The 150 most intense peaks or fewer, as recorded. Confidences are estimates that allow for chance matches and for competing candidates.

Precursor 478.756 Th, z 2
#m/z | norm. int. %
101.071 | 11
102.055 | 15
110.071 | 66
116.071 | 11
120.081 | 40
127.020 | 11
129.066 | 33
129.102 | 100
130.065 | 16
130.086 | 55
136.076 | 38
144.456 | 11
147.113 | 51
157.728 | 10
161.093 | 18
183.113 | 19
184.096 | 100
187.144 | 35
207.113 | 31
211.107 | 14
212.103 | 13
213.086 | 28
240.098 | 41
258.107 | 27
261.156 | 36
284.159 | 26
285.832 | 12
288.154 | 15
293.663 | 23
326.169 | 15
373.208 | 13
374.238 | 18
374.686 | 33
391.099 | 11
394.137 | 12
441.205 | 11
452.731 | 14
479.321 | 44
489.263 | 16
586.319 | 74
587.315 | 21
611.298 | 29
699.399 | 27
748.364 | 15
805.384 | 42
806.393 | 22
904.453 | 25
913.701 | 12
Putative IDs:
- EQLPDLNK: 0.99
Mods: none
Formula: C41H69N11O15
Calculated monoisotopic mass: 955.4975 Da
Explained intensity: 37%
Measured neutral mass: 955.497 Da
Residues whose order the peaks leave open: E1-Q2
Fragment matches:
147.11 → y1
261.16 → y2
374.24 → y3
489.26 → y4
586.32 → y5
293.66 → y5^2
699.40 → y6
258.11 → b2
129.10 → y1-H2O
130.09 → y1-NH3
240.10 → b2-H2O
102.06 → a1
326.17 → internal LPD
101.07 → imm(Q)

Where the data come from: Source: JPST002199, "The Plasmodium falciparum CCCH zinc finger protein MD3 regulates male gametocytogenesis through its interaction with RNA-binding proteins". Experimental condition: organism: Plasmodium falciparum. Proteolysis was carried out with trypsin. Dissociation method: HCD.